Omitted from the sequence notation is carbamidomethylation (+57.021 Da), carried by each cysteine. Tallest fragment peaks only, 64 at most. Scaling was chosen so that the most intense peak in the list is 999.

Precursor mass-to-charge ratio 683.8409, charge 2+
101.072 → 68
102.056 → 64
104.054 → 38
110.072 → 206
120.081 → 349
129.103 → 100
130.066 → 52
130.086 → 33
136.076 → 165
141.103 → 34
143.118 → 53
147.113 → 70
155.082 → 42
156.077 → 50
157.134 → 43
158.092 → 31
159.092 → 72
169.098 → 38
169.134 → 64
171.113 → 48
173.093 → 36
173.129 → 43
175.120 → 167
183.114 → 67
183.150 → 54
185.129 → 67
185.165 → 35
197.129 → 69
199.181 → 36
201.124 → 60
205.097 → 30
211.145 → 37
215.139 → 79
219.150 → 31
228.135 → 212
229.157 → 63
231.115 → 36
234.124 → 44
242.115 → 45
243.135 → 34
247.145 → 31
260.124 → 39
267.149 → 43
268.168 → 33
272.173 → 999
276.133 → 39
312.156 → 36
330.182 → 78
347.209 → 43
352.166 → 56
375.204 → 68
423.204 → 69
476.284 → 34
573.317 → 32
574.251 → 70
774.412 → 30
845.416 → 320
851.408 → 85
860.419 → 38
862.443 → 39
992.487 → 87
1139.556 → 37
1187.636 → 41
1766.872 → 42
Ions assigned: 175.120 (y1), 272.173 (y2), 845.416 (y7), 992.487 (y8), 1139.556 (y9), 228.135 (b3), 375.204 (b4), 158.092 (y1-NH3), 101.072 (a2), 347.209 (a4), 143.118 (internal-AV-CO), 169.134 (internal-PV-CO), 171.113 (internal-AV), 197.129 (internal-PV), 219.150 (internal-VF-CO), 247.145 (internal-VF), 312.156 (internal-PVD), 574.251 (internal-PVDFD), 120.081 (Imm-F)
Interpretation: GAVFFPVDFDPR (fairly high, 90%)
Modified residues: none
Elemental formula: C66H91N15O17
Precursor mass error: -3.3 ppm
Intensity explained: 53%
Species: Streptomyces rimosus
Neutral mass: 1365.667 Da
Order not fixed by the main ion series: G1-V3, P6-D10

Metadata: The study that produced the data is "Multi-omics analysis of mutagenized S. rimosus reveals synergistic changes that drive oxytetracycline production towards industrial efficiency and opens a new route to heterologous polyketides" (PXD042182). Organism of origin: Streptomyces rimosus subsp. rimosus. Sample conditions: material: cells. Proteins were proteolysed with trypsin. The mass spectrometer was Q Exactive HF. Where isotope peaks gave a fragment's charge, it was converted to its singly charged m/z.